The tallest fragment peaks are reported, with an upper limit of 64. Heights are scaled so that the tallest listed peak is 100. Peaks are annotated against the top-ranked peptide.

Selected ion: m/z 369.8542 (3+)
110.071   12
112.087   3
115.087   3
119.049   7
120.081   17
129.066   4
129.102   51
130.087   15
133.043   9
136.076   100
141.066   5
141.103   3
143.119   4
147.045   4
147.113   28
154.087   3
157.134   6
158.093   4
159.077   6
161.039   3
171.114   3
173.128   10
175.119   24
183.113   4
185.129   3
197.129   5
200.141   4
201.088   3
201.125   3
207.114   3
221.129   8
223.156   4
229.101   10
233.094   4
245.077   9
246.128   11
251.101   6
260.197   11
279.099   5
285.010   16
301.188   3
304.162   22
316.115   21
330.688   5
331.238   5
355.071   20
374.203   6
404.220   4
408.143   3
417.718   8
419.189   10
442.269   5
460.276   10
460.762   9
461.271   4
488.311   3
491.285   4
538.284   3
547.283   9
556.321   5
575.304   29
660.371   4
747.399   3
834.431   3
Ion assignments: 175.119: y(1) +R, 304.162: y(2) +E, 419.189: y(3) +D, 547.283: y(4) +K, 660.371: y(5) +L, 330.688: y(5)^2, 747.399: y(6) +S, 374.203: y(6)^2, 834.431: y(7) +S, 417.718: y(7)^2, 158.093: y(1)-NH3, 133.043: a(1), 246.128: a(2), 112.087: imm. R-NH3
Proposed sequence: C[Carbamidomethyl]LSSLKDER
Probability: 99%
Other candidates: none
Modified residues: carbamidomethylation on C1
Theoretical neutral mass: 1106.5390 Da
Error: +1.6 ppm
Matched intensity: 19%
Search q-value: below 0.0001
Order not fixed by the main ion series: C1-L2

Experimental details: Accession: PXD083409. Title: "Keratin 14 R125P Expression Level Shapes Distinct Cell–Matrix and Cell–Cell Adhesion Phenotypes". The sample was obtained from Homo sapiens. Recorded for this sample: material: integrin adhesion complexes from keratinocytes; time: 72 h culture; extract: DTBP-crosslinked integrin adhesion complex isolation, in-gel trypsin digestion. The protein sample was treated with trypsin for digestion. Tandem mass spectra were obtained on Q Exactive HF.